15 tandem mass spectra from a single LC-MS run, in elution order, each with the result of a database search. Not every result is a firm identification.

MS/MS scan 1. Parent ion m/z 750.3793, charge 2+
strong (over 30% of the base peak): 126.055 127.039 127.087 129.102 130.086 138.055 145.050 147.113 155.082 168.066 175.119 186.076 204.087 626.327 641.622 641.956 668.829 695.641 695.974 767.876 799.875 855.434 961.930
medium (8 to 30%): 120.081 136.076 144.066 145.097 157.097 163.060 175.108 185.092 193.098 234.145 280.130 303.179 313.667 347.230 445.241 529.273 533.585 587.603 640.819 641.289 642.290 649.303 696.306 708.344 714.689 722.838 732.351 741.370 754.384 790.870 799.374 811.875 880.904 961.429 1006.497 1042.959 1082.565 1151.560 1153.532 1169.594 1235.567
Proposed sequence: TTQSNLHQQDLSK
Match probability: 90%
Modifications: none
Calculated mass: 1498.7376 Da
Peak labels: 129.102 (y1-H2O) | 130.086 (y1-NH3) | 147.113 (y1) | 175.108 (a2) | 185.092 (b2-H2O) | 234.145 (y2) | 347.230 (y3) | 640.819 (y11-NH3++) | 741.370 (precursor-H2O++) | 855.434 (y7) | 1082.565 (y9) | 1153.532 (b10) | 1169.594 (y10)

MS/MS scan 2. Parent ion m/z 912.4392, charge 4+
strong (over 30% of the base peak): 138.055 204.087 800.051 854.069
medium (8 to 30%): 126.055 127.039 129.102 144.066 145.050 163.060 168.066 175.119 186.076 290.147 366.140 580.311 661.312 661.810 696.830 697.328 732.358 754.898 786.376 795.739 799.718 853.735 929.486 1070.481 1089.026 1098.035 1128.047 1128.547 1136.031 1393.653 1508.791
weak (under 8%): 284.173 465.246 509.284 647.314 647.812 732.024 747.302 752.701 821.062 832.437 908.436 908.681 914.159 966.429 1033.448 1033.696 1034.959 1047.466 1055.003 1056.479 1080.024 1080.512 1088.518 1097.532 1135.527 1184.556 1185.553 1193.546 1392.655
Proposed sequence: KGEEEGVGGVGANHAPPDDNHAPPAADKPPPEPQHK
Match probability: 90%
Modifications: none
Calculated mass: 3645.7196 Da
Peak labels: 129.102 (y1-H2O) | 284.173 (y2) | 465.246 (y8++) | 509.284 (y4) | 661.312 (b14++) | 661.810 (b14++ isotope) | 696.830 (b15++) | 697.328 (b15++ isotope) | 754.898 (y14++) | 832.437 (y7) | 929.486 (y8) | 1128.047 (y21++) | 1128.547 (y21++ isotope) | 1184.556 (b13) | 1185.553 (b13 isotope) | 1193.546 (b25-H2O++) | 1392.655 (b15) | 1393.653 (b15 isotope) | 1508.791 (y14)

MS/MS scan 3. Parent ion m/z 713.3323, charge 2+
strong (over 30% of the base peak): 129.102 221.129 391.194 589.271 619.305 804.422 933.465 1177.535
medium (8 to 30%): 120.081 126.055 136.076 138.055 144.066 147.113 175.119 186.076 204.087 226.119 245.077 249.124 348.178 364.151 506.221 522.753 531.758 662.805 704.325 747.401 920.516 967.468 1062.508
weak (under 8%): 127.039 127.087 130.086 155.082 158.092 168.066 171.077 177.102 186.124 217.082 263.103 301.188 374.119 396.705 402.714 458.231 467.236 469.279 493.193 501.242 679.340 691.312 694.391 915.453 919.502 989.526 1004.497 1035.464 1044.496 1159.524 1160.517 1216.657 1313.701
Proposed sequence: TFDEEGKIDSER
Match probability: 99%
Modifications: none
Calculated mass: 1424.6420 Da
Species: Bombyx mori
Peak labels: 120.081 (imm F) | 158.092 (y1-NH3) | 175.119 (y1) | 186.124 (internal GK) | 217.082 (internal SE) | 221.129 (a2) | 245.077 (internal DE) | 249.124 (b2) | 263.103 (internal FD) | 364.151 (b3) | 374.119 (internal DEE) | 391.194 (y3) | 402.714 (y7++) | 458.231 (y8-H2O++) | 467.236 (y8++) | 493.193 (b4) | 506.221 (y4) | 522.753 (y9-H2O++) | 531.758 (y9++) | 589.271 (y10++) | 619.305 (y5) | 662.805 (y11++) | 704.325 (precursor-H2O++) | 747.401 (y6) | 804.422 (y7) | 915.453 (y8-H2O) | 933.465 (y8) | 1035.464 (b9) | 1044.496 (y9-H2O) | 1062.508 (y9) | 1159.524 (y10-H2O) | 1160.517 (y10-NH3) | 1177.535 (y10)
Likely interfering peptide: NRTEPPPPVVQPQPQPAPGK (3+), giving 147.113 (y1) | 301.188 (y3) | 469.279 (y5) | 501.242 (b4) | 694.391 (y7) | 919.502 (y9)

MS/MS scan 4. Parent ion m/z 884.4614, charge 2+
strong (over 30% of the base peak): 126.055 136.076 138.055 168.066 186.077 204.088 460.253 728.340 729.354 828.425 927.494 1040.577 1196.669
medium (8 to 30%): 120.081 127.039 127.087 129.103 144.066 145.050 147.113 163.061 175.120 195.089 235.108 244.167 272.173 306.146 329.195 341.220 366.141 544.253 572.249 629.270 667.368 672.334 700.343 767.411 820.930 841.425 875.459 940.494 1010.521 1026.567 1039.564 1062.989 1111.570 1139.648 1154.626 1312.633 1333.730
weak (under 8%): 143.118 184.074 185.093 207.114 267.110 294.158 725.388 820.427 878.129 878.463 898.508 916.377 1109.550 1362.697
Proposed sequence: YAAEHGVIVVGPDTSPR
Match probability: 99%
Modifications: none
Calculated mass: 1766.8951 Da
Species: Bombyx mori
Peak labels: 136.076 (imm Y) | 175.120 (y1) | 185.093 (internal SP) | 195.089 (internal HG) | 207.114 (a2) | 235.108 (b2) | 267.110 (internal EH) | 272.173 (y2) | 294.158 (internal HGV) | 306.146 (b3) | 460.253 (y4) | 544.253 (a5) | 572.249 (b5) | 629.270 (b6) | 667.368 (y13++) | 672.334 (y6) | 700.343 (a7) | 728.340 (b7) | 729.354 (y7) | 767.411 (y15++) | 828.425 (y8) | 841.425 (b8) | 875.459 (precursor-H2O++) | 927.494 (y9) | 940.494 (b9) | 1039.564 (b10) | 1040.577 (y10) | 1139.648 (y11) | 1196.669 (y12) | 1333.730 (y13)

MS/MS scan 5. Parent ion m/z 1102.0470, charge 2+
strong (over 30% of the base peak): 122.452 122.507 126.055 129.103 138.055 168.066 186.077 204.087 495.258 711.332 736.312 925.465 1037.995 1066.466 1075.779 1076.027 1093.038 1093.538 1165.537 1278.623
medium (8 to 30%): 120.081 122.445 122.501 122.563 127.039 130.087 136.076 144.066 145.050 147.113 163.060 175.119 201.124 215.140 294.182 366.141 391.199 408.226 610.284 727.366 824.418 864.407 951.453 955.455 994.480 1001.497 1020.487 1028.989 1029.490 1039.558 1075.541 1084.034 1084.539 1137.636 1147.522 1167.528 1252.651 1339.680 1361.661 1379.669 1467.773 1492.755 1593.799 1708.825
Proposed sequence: KSSGSSSDKSDVITLTDSNFK
Match probability: 99%
Modifications: none
Calculated mass: 2202.0652 Da
Species: Bombyx mori
Peak labels: 120.081 (imm F) | 129.103 (y1-H2O) | 130.087 (y1-NH3) | 147.113 (y1) | 215.140 (internal IT) | 294.182 (y2) | 391.199 (y3-NH3) | 408.226 (y3) | 495.258 (y4) | 610.284 (y5) | 711.332 (y6) | 736.312 (b8) | 824.418 (y7) | 864.407 (b9) | 925.465 (y8) | 955.455 (b19++) | 994.480 (y19++) | 1028.989 (b20++) | 1029.490 (y20-NH3++) | 1037.995 (y20++) | 1066.466 (b11) | 1093.038 (precursor-H2O++) | 1093.538 (precursor-NH3++) | 1147.522 (b12-H2O) | 1165.537 (b12) | 1252.651 (y11) | 1278.623 (b13) | 1339.680 (y12) | 1361.661 (b14-H2O) | 1379.669 (b14) | 1467.773 (y13) | 1492.755 (b15) | 1593.799 (b16) | 1708.825 (b17)

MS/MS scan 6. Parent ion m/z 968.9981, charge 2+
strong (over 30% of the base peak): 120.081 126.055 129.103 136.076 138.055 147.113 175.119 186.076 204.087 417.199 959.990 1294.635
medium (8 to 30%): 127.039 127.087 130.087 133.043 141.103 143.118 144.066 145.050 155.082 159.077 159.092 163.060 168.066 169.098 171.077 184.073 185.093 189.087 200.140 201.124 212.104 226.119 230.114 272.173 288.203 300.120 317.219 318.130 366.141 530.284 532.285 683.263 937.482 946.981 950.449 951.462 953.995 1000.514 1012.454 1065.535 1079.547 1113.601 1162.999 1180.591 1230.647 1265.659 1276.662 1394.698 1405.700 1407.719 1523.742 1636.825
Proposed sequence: STEVIINTTDM[+15.9949]NIQTIK
Match probability: 99%
Modifications: oxidation on M11
Calculated mass: 1935.9823 Da
Peak labels: 129.103 (y1-H2O) | 130.087 (y1-NH3) | 147.113 (y1) | 171.077 (b2-H2O) | 189.087 (b2) | 300.120 (b3-H2O) | 318.130 (b3) | 417.199 (b4) | 530.284 (b5) | 959.990 (precursor-H2O++) | 1079.547 (y9) | 1180.591 (y10) | 1294.635 (y11) | 1407.719 (y12)

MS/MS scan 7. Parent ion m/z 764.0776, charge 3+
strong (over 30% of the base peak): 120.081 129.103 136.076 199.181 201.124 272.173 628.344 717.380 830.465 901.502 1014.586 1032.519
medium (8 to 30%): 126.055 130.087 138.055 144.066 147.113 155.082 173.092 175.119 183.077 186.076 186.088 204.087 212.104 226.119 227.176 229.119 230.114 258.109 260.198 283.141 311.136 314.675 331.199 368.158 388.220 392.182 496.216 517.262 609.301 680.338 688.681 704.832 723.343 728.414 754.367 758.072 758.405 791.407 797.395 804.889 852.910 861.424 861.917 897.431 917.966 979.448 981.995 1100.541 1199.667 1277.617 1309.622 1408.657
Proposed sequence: IITQLQDNENEKDVQYVLK
Match probability: 90%
Modifications: none
Calculated mass: 2289.1852 Da
Species: Bombyx mori
Peak labels: 129.103 (y1-H2O) | 130.087 (y1-NH3) | 136.076 (imm Y) | 147.113 (y1) | 199.181 (a2) | 227.176 (b2) | 260.198 (y2) | 688.681 (y17+++) | 758.072 (precursor-H2O+++) | 758.405 (precursor-H2O+++ isotope) | 797.395 (y13++) | 852.910 (y14-NH3++) | 861.424 (y14++) | 917.966 (y15++) | 981.995 (y16++) | 1032.519 (y17++)
Likely interfering peptide: EAGAGQLAISLEGPSK (2+), giving 258.109 (b3) | 331.199 (y3) | 388.220 (y4) | 517.262 (y5) | 717.380 (y7) | 830.465 (y8) | 901.502 (y9) | 1014.586 (y10) | 1199.667 (y12)

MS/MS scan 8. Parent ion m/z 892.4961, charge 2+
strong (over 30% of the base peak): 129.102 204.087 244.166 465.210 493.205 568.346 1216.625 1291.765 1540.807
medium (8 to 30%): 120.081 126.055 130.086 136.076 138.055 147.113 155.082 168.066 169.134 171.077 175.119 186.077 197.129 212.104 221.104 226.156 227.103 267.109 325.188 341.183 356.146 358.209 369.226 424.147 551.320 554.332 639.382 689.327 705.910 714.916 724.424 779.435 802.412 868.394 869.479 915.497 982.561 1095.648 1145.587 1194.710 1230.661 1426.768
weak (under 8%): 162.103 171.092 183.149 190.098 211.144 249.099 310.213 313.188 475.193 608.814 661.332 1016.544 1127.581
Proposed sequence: KGSLLIDSSTIDPNVPK
Match probability: 40%
Runners-up: KGSLLIDSSTIDPVNPK [15%]
Peak labels, assuming the first: 129.102 (y1-H2O) | 130.086 (y1-NH3) | 147.113 (y1) | 226.156 (y2-H2O) | 244.166 (y2) | 554.332 (y5) | 1230.661 (b12)

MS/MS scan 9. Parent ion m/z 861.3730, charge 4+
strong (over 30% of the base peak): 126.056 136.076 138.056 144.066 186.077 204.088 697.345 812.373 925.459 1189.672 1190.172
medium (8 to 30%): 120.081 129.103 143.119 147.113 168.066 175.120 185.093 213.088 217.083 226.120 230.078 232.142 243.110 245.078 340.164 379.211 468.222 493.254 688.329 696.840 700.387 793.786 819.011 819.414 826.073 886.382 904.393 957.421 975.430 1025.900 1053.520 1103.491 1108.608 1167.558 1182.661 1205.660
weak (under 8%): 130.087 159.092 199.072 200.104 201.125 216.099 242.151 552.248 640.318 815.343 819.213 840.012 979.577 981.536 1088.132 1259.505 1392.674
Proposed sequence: ETEDKETAAQSEEEDENDPQNQIDGFNFGR
Match probability: 90%
Modifications: none
Calculated mass: 3441.4353 Da
Species: Bombyx mori
Peak labels: 120.081 (imm F) | 175.120 (y1) | 213.088 (b2-H2O) | 232.142 (y2) | 340.164 (internal PQN) | 379.211 (y3) | 468.222 (internal PQNQ) | 493.254 (y4) | 552.248 (b10++) | 640.318 (y5) | 688.329 (y12-NH3++) | 696.840 (y12++) | 697.345 (y6) | 812.373 (y7) | 815.343 (b7-H2O) | 886.382 (b8-H2O) | 904.393 (b8) | 925.459 (y8) | 957.421 (b9-H2O) | 975.430 (b9) | 1025.900 (b18++) | 1053.520 (y9) | 1103.491 (b10) | 1167.558 (y10) | 1259.505 (b22++) | 1392.674 (y12)

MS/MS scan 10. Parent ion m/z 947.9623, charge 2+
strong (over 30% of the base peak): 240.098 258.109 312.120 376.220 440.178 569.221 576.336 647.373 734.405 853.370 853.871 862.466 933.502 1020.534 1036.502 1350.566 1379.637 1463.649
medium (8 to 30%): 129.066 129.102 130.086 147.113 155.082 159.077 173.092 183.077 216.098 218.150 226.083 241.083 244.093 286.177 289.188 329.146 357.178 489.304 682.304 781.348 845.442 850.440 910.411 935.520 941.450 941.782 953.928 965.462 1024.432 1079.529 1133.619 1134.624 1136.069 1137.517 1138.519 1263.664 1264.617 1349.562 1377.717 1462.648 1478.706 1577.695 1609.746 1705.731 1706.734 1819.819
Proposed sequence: TAIMVDDLADTC[+57.0215]DTILK
Match probability: 90%
Modifications: carbamidomethylation on C12
Calculated mass: 1893.9064 Da
Species: Bombyx mori
Peak labels: 129.102 (y1-H2O) | 130.086 (y1-NH3) | 147.113 (y1) | 155.082 (b2-H2O) | 173.092 (b2) | 286.177 (b3) | 850.440 (y7) | 965.462 (y8) | 1036.502 (y9) | 1264.617 (y11) | 1379.637 (y12) | 1478.706 (y13) | 1609.746 (y14)

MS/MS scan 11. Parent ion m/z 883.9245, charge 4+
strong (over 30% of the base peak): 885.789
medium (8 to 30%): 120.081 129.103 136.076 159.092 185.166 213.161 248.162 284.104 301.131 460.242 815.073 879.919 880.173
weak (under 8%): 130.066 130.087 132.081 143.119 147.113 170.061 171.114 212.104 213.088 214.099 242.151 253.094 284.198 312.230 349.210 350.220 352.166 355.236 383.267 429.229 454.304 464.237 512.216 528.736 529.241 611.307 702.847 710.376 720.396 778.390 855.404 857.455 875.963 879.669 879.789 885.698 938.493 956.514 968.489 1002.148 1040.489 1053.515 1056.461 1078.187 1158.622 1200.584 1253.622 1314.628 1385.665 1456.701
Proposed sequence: WNLDPNASYVHIC[+57.0215]TNETIHGVEFDFIPDTK
Match probability: 90%
Modifications: carbamidomethylation on C13
Calculated mass: 3531.6405 Da
Species: Bombyx mori
Peak labels: 120.081 (imm F) | 129.103 (y1-H2O) | 130.087 (y1-NH3) | 136.076 (imm Y) | 147.113 (y1) | 159.092 (imm W) | 248.162 (y2) | 284.104 (b2-NH3) | 301.131 (b2) | 350.220 (internal VHI) | 460.242 (y4) | 512.216 (b4-NH3) | 529.241 (b4) | 702.847 (y12++) | 720.396 (y6) | 879.669 (precursor-NH3++++) | 879.919 (precursor-NH3++++ isotope) | 880.173 (precursor-NH3++++ 2nd isotope) | 1002.148 (y26+++) | 1040.489 (y27+++) | 1078.187 (y28+++)
Likely interfering peptide: VLVAANFDEVVFDTTK (2+), giving 213.161 (b2) | 312.230 (b3) | 349.210 (y3) | 383.267 (b4) | 454.304 (b5) | 464.237 (y4) | 611.307 (y5) | 710.376 (y6) | 938.493 (y8) | 1053.515 (y9) | 1200.584 (y10) | 1314.628 (y11) | 1385.665 (y12) | 1456.701 (y13)

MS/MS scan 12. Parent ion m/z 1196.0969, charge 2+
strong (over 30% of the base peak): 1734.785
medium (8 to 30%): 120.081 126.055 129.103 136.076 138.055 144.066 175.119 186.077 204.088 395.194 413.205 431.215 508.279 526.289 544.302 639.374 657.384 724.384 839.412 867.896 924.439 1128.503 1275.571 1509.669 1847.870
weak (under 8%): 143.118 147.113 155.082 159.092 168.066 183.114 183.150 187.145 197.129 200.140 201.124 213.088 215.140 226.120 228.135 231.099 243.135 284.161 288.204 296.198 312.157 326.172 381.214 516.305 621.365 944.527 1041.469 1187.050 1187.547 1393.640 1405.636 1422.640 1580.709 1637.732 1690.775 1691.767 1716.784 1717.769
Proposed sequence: ETVTILPGASFFSSDDSFAMIR
Match probability: 99%
Modifications: none
Calculated mass: 2390.1464 Da
Species: Bombyx mori
Peak labels: 120.081 (imm F) | 155.082 (internal PG) | 175.119 (y1) | 183.114 (internal TV-H2O) | 187.145 (internal TI-CO) | 197.129 (internal TI-H2O) | 201.124 (internal TV) | 213.088 (b2-H2O) | 215.140 (internal TI) | 226.120 (internal PGA) | 231.099 (b2) | 288.204 (y2) | 312.157 (b3-H2O) | 413.205 (b4-H2O) | 431.215 (b4) | 516.305 (a5) | 526.289 (b5-H2O) | 544.302 (b5) | 639.374 (b6-H2O) | 657.384 (b6) | 724.384 (y6) | 839.412 (y7) | 867.896 (y16++) | 924.439 (y17++) | 1041.469 (y9) | 1128.503 (y10) | 1275.571 (y11) | 1422.640 (y12) | 1509.669 (y13) | 1580.709 (y14) | 1637.732 (y15) | 1716.784 (y16-H2O) | 1717.769 (y16-NH3) | 1734.785 (y16) | 1847.870 (y17)

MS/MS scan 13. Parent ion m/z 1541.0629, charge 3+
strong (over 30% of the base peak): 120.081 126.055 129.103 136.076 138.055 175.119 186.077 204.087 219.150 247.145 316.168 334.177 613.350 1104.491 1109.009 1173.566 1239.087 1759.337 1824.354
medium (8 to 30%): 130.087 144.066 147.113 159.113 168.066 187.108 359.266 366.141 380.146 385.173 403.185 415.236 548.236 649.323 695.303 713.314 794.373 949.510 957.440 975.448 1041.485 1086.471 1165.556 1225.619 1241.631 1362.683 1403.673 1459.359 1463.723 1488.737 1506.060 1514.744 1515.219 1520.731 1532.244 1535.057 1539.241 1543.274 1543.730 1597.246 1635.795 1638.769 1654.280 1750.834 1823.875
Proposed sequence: FVSVTDYYEPIDDGSQSQIFISESYDATTHFETTC[+57.0215]LDVLK
Match probability: 90%
Modifications: carbamidomethylation on C35
Calculated mass: 4620.1054 Da
Species: Bombyx mori
Peak labels: 120.081 (imm F) | 129.103 (y1-H2O) | 130.087 (y1-NH3) | 136.076 (imm Y) | 147.113 (y1) | 159.113 (internal VS-CO) | 187.108 (internal VS) | 219.150 (a2) | 247.145 (b2) | 316.168 (b3-H2O) | 334.177 (b3) | 359.266 (y3) | 380.146 (internal TDY) | 403.185 (internal SVTD) | 415.236 (b4-H2O) | 649.323 (b6) | 794.373 (b7-H2O) | 949.510 (y8) | 957.440 (y16++) | 975.448 (b8) | 1086.471 (b9-H2O) | 1104.491 (b9) | 1109.009 (y19++) | 1165.556 (y20++) | 1225.619 (y10) | 1239.087 (y21++) | 1362.683 (y11) | 1463.723 (y12) | 1535.057 (precursor-H2O+++) | 1539.241 (y27++) | 1635.795 (y14) | 1654.280 (y29++) | 1750.834 (y15) | 1759.337 (y31++) | 1823.875 (y32++)

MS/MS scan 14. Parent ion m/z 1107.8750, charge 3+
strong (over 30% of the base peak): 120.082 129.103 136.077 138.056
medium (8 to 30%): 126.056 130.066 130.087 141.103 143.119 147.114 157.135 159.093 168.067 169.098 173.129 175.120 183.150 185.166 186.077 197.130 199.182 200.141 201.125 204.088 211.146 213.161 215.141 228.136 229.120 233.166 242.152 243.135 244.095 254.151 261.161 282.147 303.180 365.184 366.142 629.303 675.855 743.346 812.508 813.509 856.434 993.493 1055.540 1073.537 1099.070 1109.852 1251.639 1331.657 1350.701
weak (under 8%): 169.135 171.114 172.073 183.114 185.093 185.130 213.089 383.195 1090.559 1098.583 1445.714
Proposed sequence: GNNFDLC[+57.0215]SAFTFADLAGGLPIFHINPNDQR
Match probability: 90%
Modifications: carbamidomethylation on C7
Calculated mass: 3320.5673 Da
Species: Bombyx mori
Peak labels: 120.082 (imm F) | 172.073 (b2) | 175.120 (y1) | 228.136 (internal GGL) | 242.152 (internal LAG) | 303.180 (y2) | 629.303 (y5) | 675.855 (y11++) | 743.346 (y6) | 856.434 (y7) | 993.493 (y8) | 1350.701 (y11)

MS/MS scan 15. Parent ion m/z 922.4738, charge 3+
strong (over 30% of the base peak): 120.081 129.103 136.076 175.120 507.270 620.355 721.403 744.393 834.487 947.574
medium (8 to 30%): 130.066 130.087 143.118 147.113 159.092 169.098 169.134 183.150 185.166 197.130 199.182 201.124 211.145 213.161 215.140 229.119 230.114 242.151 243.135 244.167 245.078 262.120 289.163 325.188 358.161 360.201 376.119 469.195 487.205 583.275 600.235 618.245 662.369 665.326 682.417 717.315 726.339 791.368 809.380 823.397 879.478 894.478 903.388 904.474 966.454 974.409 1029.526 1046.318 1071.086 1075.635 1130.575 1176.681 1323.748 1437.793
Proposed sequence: ELDEMVGEASGPINFTQLLTLFANR
Match probability: 99%
Modifications: none
Calculated mass: 2764.3742 Da
Species: Bombyx mori
Peak labels: 120.081 (imm F) | 175.120 (y1) | 183.150 (internal PI-CO) | 201.124 (internal LD-CO) | 211.145 (internal PI) | 215.140 (a2) | 229.119 (internal LD) | 230.114 (internal TQ) | 242.151 (internal QL) | 243.135 (b2) | 245.078 (internal DE) | 262.120 (internal NF) | 289.163 (y2) | 325.188 (internal PIN) | 358.161 (b3) | 360.201 (y3) | 376.119 (internal DEM) | 469.195 (b4-H2O) | 487.205 (b4) | 507.270 (y4) | 600.235 (b5-H2O) | 618.245 (b5) | 620.355 (y5) | 717.315 (b6) | 721.403 (y6) | 834.487 (y7) | 903.388 (b8) | 947.574 (y8) | 974.409 (b9) | 1075.635 (y9) | 1176.681 (y10) | 1323.748 (y11) | 1437.793 (y12)

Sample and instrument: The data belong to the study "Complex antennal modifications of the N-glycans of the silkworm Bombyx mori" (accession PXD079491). Species of origin: Bombyx mori. The study characterises the N-glycome and N-glycoproteome of the silkworm Bombyx mori larvae and pupae, including virus-susceptible and virus-resistant strains, and finds glucuronylated and phosphorylcholine-modified glycans. The deposited run is a HILIC-enriched tryptic glycopeptide sample used to identify which proteins carry these glycans. Sample conditions: extract: HILIC glycopeptide enrichment, trypsin in-solution digest. The enzyme used for digestion was trypsin. Spectra were recorded on Q Exactive HF using HCD fragmentation.